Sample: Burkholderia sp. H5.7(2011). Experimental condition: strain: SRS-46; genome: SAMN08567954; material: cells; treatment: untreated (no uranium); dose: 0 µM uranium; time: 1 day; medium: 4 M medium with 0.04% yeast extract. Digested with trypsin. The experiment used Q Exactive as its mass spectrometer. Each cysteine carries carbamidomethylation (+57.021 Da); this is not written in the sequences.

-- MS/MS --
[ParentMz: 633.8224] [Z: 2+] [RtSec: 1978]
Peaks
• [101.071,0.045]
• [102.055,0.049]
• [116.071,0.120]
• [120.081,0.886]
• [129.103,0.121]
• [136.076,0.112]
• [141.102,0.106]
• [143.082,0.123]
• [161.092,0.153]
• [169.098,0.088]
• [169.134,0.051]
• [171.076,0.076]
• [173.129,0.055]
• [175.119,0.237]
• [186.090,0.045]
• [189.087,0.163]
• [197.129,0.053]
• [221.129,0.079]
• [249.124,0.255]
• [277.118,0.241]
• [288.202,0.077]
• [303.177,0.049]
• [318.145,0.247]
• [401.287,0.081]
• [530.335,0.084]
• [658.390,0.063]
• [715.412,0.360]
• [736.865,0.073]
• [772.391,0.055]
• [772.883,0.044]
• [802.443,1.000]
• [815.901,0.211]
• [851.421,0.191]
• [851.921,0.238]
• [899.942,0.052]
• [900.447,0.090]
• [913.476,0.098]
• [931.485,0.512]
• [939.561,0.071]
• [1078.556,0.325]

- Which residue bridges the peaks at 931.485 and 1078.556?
  Observed difference: 147.071. Matching residue: phenylalanine (F). Residue mass: 147.068.

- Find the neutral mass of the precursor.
  The expression (m/z − 1.00728) × 2 evaluates to 1265.630 Da.

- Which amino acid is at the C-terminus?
  R, that is, arginine.

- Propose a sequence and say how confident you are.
  #1 STFESGQELIR (0.99)

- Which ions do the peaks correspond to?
  802.443 -> y7 | 120.081 -> F immonium | 931.485 -> y8 | 715.412 -> y6 | 1078.556 -> y9 | 249.124 -> internal TF | 318.145 -> b3-H2O | 277.118 -> internal FE | 175.119 -> y1 | 189.087 -> b2 | 161.092 -> a2 | 913.476 -> y8-H2O | 530.335 -> y4 | 401.287 -> y3 | 221.129 -> internal TF-CO | 288.202 -> y2 | 171.076 -> b2-H2O | 658.390 -> y5 | 102.055 -> E immonium | 101.071 -> Q immonium